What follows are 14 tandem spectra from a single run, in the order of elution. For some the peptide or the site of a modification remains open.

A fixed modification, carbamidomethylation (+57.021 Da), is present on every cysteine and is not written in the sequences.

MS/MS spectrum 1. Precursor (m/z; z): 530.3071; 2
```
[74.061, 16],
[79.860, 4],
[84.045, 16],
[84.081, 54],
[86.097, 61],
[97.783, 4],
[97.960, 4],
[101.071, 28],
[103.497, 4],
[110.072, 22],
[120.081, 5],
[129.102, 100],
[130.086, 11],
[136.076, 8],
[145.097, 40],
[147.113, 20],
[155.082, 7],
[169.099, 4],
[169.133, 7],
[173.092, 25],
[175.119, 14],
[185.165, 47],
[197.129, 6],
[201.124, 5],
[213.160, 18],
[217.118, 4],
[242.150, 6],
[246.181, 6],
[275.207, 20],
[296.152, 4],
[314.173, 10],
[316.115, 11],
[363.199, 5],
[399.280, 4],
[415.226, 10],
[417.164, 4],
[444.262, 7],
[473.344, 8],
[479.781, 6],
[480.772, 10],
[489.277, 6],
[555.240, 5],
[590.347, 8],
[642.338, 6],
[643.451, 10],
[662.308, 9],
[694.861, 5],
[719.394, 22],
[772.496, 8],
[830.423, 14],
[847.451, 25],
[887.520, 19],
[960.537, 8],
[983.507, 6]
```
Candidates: {"TADEAVKVVK": "95%"}
Error: +2.3 ppm
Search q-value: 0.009
Source protein: Butyryl-CoA:acetate CoA-transferase (ANACAC_01149, B0MC58)
Order taken from the database: A5-V6, K7-V8
Fragment assignments: 147.113 [y1], 246.181 [y2], 473.344 [y4], 643.451 [y6], 772.496 [y7], 887.520 [y8], 444.262 [y8++], 479.781 [y9++], 173.092 [b2], 417.164 [b4], 129.102 [y1-H2O], 130.086 [y1-NH3], 155.082 [b2-H2O], 74.061 [a1], 145.097 [a2], 316.115 [ADE internal], 84.045 [Imm-E-H2O], 84.081 [Imm-K-NH3]
Looks chimeric with: VLQESLDKK, charge 2, m/z 530.31; its peaks: 213.160 [b2], 275.207 [y2], 590.347 [y5], 719.394 [y6], 847.451 [y7], 960.537 [y8]

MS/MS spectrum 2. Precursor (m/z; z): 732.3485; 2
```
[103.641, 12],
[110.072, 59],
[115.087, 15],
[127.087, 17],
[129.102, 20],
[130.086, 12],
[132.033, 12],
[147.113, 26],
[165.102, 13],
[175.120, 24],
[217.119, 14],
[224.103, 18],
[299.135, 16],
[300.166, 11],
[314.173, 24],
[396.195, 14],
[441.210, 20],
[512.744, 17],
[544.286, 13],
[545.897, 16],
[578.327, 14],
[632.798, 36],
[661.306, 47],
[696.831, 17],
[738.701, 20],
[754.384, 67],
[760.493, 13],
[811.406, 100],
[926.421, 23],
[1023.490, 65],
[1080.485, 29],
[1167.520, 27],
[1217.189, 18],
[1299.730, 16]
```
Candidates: unknown

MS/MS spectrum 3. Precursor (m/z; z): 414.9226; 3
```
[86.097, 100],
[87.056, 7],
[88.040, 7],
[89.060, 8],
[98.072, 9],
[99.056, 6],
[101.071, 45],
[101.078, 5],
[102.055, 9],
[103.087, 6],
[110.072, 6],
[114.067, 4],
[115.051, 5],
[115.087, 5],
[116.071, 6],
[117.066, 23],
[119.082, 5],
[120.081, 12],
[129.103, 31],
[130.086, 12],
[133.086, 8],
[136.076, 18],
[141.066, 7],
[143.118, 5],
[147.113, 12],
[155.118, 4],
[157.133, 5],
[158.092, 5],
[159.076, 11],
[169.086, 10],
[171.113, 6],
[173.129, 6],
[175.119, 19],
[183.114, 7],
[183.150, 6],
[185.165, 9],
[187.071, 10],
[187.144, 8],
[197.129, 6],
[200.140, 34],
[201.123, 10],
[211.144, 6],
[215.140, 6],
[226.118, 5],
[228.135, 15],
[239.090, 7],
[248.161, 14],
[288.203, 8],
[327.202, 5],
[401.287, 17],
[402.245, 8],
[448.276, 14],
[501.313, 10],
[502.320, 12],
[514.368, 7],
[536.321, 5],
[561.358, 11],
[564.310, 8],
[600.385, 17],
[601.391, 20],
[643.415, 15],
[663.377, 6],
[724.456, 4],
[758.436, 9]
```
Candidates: no reliable match

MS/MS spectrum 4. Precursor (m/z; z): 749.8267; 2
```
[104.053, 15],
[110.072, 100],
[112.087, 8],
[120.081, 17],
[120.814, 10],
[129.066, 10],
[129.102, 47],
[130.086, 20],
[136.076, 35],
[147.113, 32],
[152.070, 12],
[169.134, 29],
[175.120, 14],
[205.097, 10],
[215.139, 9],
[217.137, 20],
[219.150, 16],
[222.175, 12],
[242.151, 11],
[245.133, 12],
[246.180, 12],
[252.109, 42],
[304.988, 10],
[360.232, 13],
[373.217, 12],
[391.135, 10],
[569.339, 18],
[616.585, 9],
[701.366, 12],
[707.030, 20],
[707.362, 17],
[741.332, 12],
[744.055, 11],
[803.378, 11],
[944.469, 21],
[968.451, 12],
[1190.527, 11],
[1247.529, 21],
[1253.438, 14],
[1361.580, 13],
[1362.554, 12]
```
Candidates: {"HNYFDMNEAMVK": "70%", "another sequence or form": "30%"}
Fragment assignments: 147.113 [y1], 246.180 [y2], 1247.529 [y10], 1361.580 [y11], 252.109 [b2], 129.102 [y1-H2O], 130.086 [y1-NH3], 104.053 [Imm-M], 110.072 [Imm-H], 120.081 [Imm-F], 136.076 [Imm-Y]

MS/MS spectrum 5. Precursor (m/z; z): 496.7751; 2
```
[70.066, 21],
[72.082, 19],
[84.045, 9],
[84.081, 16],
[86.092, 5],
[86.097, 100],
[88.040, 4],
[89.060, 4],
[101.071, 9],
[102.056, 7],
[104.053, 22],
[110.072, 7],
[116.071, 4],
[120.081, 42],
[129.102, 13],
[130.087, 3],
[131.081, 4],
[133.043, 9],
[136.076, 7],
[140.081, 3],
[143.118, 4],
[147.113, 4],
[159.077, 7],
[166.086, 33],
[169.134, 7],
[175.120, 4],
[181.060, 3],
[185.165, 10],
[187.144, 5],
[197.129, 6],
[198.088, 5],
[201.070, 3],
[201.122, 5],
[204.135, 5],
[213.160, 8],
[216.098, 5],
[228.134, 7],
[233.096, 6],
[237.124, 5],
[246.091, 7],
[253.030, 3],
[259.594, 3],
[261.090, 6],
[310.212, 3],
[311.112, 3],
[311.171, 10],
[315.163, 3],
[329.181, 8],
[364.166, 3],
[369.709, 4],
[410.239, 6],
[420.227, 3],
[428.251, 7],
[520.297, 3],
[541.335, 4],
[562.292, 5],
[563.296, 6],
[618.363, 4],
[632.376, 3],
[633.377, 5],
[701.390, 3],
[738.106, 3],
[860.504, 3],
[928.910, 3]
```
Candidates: no reliable match

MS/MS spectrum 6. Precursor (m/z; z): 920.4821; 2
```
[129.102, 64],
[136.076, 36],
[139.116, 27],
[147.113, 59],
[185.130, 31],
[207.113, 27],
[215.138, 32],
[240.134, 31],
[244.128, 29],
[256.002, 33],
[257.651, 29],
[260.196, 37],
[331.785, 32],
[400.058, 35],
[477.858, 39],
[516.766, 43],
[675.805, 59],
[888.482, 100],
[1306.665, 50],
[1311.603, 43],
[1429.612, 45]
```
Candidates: no peptide assigned

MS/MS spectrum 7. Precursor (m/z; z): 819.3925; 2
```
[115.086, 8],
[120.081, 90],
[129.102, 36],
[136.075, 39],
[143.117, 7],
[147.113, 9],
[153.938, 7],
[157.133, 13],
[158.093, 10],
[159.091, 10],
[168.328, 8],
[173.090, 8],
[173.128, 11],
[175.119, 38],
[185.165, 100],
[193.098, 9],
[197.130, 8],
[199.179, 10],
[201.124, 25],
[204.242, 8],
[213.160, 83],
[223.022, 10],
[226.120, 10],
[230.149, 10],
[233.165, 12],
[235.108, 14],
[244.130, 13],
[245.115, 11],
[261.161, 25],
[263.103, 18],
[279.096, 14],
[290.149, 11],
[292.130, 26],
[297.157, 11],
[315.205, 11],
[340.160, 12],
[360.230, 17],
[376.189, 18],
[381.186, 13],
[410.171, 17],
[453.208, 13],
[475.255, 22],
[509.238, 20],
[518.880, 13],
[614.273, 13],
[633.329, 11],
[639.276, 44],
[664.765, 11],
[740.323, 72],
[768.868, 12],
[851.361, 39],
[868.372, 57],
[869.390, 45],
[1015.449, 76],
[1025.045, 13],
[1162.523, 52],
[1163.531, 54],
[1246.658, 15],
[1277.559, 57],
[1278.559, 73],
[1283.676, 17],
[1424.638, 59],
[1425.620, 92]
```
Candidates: {"VLFDFFQTGEYDR picked at isotope +1": "90%"}
Order taken from the database: V1-L2, G9-E10
Fragment assignments: 175.119 [y1], 290.149 [y2], 453.208 [y3], 639.276 [y5], 740.323 [y6], 868.372 [y7], 1015.449 [y8], 1162.523 [y9], 1277.559 [y10], 1424.638 [y11], 213.160 [b2], 360.230 [b3], 475.255 [b4], 158.093 [y1-NH3], 851.361 [y7-NH3], 185.165 [a2], 233.165 [LF-CO internal], 235.108 [FD-CO internal], 261.161 [LF internal], 263.103 [FD internal], 279.096 [YD internal], 376.189 [LFD internal], 410.171 [FDF internal], 120.081 [Imm-F], 136.075 [Imm-Y], 1163.531 [y9 13C], 1278.559 [y10 13C]

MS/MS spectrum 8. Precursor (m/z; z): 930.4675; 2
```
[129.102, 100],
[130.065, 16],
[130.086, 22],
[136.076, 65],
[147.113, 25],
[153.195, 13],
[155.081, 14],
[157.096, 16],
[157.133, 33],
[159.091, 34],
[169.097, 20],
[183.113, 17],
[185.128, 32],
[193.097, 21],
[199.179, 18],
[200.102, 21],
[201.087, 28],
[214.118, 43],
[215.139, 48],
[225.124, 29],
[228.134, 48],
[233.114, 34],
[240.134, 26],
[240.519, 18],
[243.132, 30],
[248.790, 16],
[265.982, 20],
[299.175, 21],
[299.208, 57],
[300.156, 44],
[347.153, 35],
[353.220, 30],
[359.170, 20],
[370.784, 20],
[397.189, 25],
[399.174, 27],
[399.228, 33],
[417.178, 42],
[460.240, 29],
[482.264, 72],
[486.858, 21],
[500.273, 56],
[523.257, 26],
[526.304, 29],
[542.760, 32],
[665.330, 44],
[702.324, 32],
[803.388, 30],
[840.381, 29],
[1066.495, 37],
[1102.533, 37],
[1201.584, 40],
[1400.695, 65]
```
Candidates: no reliable match

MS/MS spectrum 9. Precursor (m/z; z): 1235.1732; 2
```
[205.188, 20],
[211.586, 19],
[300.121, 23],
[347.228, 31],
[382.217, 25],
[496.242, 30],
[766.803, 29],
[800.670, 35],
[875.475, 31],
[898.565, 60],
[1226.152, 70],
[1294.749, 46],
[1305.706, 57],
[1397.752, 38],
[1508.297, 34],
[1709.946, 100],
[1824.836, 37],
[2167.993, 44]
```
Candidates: {"EIGVDFVSSGALTHSAPILDISLK": "60%", "another sequence or form": "40%"}
Fragment assignments: 347.228 [y3], 898.565 [y8], 1294.749 [y12], 1709.946 [y17], 496.242 [b5-H2O], 1226.152 [precursor-H2O++]

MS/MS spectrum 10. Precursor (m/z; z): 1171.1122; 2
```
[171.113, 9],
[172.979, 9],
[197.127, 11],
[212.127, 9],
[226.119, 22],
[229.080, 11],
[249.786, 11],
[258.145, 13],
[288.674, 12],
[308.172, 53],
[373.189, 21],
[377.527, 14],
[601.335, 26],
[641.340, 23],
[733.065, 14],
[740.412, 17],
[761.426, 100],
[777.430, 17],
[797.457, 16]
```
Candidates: no peptide assigned

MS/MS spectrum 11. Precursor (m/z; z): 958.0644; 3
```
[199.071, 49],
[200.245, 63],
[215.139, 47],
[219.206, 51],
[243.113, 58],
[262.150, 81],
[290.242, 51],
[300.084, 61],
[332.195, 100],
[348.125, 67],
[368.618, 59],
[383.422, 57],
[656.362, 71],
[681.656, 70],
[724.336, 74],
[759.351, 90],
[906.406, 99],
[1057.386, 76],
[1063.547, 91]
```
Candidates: unidentified

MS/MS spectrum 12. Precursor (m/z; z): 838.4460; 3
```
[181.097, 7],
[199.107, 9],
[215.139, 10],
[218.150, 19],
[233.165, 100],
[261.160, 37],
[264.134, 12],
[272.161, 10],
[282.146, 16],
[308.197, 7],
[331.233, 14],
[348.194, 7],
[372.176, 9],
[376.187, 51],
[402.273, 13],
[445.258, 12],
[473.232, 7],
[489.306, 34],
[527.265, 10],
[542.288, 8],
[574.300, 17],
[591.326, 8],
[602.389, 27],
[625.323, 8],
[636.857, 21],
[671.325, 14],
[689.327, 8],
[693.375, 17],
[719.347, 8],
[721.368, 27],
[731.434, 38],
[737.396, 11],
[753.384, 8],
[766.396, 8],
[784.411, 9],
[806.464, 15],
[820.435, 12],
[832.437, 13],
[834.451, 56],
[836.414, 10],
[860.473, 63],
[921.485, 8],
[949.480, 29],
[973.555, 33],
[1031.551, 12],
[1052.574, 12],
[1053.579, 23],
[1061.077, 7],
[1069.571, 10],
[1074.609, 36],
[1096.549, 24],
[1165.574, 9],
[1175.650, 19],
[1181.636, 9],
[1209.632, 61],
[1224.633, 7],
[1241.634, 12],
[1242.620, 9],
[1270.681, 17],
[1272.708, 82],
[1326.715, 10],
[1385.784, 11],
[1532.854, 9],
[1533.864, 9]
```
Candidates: no peptide assigned

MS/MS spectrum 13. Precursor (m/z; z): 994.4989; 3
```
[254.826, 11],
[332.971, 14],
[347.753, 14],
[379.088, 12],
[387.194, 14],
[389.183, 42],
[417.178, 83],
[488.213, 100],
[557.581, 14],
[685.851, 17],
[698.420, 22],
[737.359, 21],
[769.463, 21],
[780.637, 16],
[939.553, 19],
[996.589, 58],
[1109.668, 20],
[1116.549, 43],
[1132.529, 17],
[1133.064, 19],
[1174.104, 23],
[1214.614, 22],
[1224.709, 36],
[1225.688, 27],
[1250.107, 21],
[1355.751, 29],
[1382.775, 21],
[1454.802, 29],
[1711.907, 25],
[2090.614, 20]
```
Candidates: unknown

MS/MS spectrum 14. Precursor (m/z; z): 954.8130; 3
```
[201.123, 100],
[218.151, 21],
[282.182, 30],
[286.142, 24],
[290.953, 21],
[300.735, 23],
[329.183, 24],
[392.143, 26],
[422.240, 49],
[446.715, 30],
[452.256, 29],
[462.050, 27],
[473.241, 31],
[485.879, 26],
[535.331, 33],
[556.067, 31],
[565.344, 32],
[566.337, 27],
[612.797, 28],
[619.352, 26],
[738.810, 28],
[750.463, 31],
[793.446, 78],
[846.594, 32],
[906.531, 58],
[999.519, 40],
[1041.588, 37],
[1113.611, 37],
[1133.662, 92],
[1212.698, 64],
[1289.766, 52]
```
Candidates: no reliable match

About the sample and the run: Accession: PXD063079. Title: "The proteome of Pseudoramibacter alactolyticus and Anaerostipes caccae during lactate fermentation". Species listed for the study: Anaerostipes caccae and Pseudoramibacter alactolyticus. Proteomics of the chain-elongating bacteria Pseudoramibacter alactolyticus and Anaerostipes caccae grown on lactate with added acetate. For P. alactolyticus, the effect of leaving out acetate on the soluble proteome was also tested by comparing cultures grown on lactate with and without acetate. Sample details: material: cells; time: mid-exponential phase. Proteins were subjected to digestion with trypsin. Tandem mass spectra were obtained on Q Exactive by means of HCD fragmentation.